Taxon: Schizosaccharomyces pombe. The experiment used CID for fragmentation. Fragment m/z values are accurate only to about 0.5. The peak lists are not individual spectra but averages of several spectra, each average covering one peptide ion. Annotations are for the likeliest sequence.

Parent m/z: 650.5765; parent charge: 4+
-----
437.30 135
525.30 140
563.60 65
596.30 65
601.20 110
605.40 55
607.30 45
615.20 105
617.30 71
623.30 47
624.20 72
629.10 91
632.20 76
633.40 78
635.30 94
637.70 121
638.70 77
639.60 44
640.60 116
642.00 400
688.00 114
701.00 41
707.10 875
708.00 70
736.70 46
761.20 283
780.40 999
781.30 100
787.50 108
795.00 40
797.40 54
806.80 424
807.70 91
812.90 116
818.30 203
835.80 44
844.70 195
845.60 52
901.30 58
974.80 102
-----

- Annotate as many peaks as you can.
  633.40,y5
787.50,y7 +PG
437.30,y11^3
736.70,y12^2 +Y
525.30,y13^3 +T
844.70,y14^2 +D
901.30,y15^2 +I
601.20,y15^3
974.80,y16^2 +F
688.00,y17^3 +I
707.10,y18^3 +G
761.20,y19^3 +Y
780.40,y20^3 +G
818.30,y21^3 +N
635.30,b6-NH3

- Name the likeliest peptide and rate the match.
  FNGYGIFIDTYNNHRPGTLFPR, 99%

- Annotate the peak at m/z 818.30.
  The ion observed at m/z 818.30 is y21^3. It represents the last 21 residues (NGYGIFIDTYNNHRPGTLFPR), charge 3+.